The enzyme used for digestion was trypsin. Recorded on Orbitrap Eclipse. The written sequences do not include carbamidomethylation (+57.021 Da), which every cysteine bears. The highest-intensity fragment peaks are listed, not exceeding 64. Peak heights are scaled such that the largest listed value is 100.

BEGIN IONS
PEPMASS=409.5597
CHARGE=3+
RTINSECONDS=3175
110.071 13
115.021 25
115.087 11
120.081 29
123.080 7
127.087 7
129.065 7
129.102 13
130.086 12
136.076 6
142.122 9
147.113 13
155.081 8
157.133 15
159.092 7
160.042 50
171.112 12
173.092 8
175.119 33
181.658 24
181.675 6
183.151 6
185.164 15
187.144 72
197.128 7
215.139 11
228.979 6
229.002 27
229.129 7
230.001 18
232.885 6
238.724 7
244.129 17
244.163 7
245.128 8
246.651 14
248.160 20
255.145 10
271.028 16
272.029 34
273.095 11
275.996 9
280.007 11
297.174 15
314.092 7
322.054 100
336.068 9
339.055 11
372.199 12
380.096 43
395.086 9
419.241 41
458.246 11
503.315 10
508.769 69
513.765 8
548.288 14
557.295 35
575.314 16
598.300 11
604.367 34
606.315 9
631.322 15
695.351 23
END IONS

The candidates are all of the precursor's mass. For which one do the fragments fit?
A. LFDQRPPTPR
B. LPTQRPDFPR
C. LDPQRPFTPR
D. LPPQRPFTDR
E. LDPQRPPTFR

Result: B, LPTQRPDFPR. Per candidate, the matched b and y ions number 2 for A, 6 for B, 2 for C, 3 for D and 2 for E.

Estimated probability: 99%
Identified fragments: imm. F (120.081), y1 (175.119), a2 (183.151), y2-NH3 (255.145), y3 (419.241), y7++ (458.246), y8++ (508.769), y9-H2O++ (548.288), y9++ (557.295), y5 (631.322), int. PTQRPD (695.351)